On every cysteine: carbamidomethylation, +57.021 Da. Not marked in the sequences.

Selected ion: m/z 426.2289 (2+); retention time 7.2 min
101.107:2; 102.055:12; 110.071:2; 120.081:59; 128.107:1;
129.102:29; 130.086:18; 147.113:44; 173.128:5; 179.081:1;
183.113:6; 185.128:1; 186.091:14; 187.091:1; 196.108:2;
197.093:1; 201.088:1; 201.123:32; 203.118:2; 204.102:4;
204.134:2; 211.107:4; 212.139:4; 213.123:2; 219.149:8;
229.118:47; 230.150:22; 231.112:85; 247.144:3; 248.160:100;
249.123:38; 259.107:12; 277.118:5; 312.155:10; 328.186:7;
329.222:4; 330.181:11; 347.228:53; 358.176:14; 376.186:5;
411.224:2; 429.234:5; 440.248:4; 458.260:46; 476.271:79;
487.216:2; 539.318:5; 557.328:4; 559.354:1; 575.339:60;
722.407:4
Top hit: EFVEVTK
Confidence: toss-up, 55%
Other contenders: FEVEVTK - long shot, 20%
Fragment ions under the best match:
imm K 101.107
a1 102.055
imm F 120.081
y1-H2O 129.102
y1-NH3 130.086
y1 147.113
int(VT-CO) 173.128
int(VT-H2O) 183.113
int(VT) 201.123
int(VE-H2O) 211.107
int(FV-CO) 219.149
int(VE) 229.118
y2-H2O 230.150
int(FV) 247.144
y2 248.160
a2 249.123
b2-H2O 259.107
b2 277.118
int(VEV) 328.186
y3-H2O 329.222
y3 347.228
b3-H2O 358.176
b3 376.186
int(VEVT) 429.234
y4-H2O 458.260
y4 476.271
b4-H2O 487.216
y5-H2O 557.328
y5 575.339
y6 722.407

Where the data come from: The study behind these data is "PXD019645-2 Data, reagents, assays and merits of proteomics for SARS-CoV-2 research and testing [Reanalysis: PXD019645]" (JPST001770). Protein cleavage by trypsin. Instrument | Orbitrap Fusion Lumos.